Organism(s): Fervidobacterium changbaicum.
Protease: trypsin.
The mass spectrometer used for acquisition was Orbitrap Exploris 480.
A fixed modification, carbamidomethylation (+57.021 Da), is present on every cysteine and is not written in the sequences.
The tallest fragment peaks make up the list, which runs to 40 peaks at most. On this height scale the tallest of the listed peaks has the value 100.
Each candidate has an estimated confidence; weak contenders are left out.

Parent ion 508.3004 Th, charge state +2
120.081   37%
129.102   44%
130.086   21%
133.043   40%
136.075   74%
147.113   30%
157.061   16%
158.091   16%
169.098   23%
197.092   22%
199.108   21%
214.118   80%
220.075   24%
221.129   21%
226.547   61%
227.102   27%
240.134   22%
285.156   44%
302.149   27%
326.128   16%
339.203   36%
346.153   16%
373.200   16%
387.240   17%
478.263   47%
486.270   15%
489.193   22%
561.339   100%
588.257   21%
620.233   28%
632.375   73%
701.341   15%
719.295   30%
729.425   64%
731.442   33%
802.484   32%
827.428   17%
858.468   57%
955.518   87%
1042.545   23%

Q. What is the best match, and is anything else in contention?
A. VNAVAPGFIK
Conf.: 99%

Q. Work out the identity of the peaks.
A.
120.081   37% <imm. F>
129.102   44% <y1-H2O>
130.086   21% <y1-NH3>
133.043   40% <unassigned>
136.075   74% <unassigned>
147.113   30% <y1>
157.061   16% <unassigned>
158.091   16% <unassigned>
169.098   23% <unassigned>
197.092   22% <b2-NH3>
199.108   21% <unassigned>
214.118   80% <b2>
220.075   24% <unassigned>
221.129   21% <unassigned>
226.547   61% <unassigned>
227.102   27% <unassigned>
240.134   22% <unassigned>
285.156   44% <b3>
302.149   27% <internal-PGF>
326.128   16% <unassigned>
339.203   36% <internal-AVAP>
346.153   16% <unassigned>
373.200   16% <unassigned>
387.240   17% <unassigned>
478.263   47% <unassigned>
486.270   15% <unassigned>
489.193   22% <unassigned>
561.339   100% <y5>
588.257   21% <unassigned>
620.233   28% <unassigned>
632.375   73% <y6>
701.341   15% <unassigned>
719.295   30% <unassigned>
729.425   64% <unassigned>
731.442   33% <y7>
802.484   32% <y8>
827.428   17% <unassigned>
858.468   57% <unassigned>
955.518   87% <unassigned>
1042.545   23% <unassigned>

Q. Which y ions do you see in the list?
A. y1, y5, y6, y7 and y8.